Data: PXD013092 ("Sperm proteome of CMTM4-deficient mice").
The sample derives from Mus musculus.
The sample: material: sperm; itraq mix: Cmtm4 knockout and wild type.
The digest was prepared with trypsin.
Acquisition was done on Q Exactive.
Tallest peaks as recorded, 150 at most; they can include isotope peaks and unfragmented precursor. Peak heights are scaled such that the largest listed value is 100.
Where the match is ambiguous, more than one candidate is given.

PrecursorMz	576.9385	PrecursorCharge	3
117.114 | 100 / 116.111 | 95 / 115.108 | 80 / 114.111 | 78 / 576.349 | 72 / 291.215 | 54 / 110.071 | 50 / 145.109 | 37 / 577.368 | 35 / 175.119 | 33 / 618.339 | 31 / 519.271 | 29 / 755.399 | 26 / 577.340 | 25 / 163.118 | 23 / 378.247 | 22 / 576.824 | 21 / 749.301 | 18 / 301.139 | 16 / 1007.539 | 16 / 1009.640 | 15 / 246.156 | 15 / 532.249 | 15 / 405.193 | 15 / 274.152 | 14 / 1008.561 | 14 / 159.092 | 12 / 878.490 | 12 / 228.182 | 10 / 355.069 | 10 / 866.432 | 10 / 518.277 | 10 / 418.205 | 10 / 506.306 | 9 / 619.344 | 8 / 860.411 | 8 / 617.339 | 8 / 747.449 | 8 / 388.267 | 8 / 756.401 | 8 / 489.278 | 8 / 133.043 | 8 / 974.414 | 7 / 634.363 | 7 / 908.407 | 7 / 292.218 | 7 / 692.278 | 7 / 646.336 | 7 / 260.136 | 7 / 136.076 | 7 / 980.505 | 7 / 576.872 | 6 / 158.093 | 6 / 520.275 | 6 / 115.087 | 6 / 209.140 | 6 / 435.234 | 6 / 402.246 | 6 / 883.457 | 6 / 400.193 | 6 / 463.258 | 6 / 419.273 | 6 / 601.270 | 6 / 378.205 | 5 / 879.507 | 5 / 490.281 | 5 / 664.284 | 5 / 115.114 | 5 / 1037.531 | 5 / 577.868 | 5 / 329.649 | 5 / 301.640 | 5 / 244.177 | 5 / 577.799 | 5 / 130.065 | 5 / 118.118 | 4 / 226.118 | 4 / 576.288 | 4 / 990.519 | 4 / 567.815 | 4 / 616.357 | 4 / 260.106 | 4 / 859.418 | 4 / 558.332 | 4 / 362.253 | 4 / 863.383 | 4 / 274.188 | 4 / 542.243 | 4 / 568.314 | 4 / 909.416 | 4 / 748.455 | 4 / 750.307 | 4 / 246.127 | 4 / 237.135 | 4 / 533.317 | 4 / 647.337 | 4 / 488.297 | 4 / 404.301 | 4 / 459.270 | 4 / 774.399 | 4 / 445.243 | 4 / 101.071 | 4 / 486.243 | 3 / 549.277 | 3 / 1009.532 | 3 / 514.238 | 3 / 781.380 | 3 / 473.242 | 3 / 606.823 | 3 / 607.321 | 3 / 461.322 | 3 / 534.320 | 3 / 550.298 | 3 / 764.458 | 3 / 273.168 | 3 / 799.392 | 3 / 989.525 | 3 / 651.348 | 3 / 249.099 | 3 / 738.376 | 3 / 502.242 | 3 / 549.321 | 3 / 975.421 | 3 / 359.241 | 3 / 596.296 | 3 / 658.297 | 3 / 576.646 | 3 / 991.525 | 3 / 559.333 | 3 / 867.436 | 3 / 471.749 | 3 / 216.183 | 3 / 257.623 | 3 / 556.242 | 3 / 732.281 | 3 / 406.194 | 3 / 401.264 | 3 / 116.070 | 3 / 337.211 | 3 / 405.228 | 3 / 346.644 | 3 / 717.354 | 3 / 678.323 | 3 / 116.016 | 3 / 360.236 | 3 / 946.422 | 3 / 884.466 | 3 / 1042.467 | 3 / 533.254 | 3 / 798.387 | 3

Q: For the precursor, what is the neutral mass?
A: From (m/z − 1.00728) × 3 we get 1727.794 Da.

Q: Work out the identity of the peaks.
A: {"175.119": "y1", "246.156": "y2", "359.241": "y3", "519.271": "y4", "618.339": "y5", "755.399": "y6", "378.205": "y6++", "883.457": "y7", "980.505": "y8", "1037.531": "y9", "260.136": "b1", "418.205": "b3", "532.249": "b4", "692.278": "b5", "749.301": "b6", "974.414": "b8", "556.242": "b9++", "158.093": "y1-NH3", "502.242": "y4-NH3", "738.376": "y6-NH3", "866.432": "y7-NH3", "400.193": "b3-H2O", "514.238": "b4-H2O", "732.281": "b6-NH3", "664.284": "a5", "946.422": "a8", "101.071": "immonium Q", "110.071": "immonium H", "133.043": "immonium C(cam)", "145.109": "whole tag", "114.111": "tag reporter", "115.108": "tag reporter", "115.114": "tag reporter", "116.111": "tag reporter", "117.114": "tag reporter", "118.118": "tag reporter M+1", "520.275": "y4 M+1", "533.254": "b4 M+1", "619.344": "y5 M+1", "750.307": "b6 M+1", "756.401": "y6 M+1", "867.436": "y7-NH3 M+1", "884.466": "y7 M+1", "975.421": "b8 M+1"}

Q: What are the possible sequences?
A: (itraq4)-DGTNC(cam)GPQHVC(cam)IAR (99%)

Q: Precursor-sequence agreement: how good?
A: Expected m/z 576.9391; deviation -1.0 ppm.

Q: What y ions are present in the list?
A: y1, y2, y3, y4, y5, y6, y7, y8 and y9.

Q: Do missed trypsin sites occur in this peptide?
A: Zero missed sites.

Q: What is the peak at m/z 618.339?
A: Identity of m/z 618.339: y5 - the last 5 residues (VCIAR), charge 1+.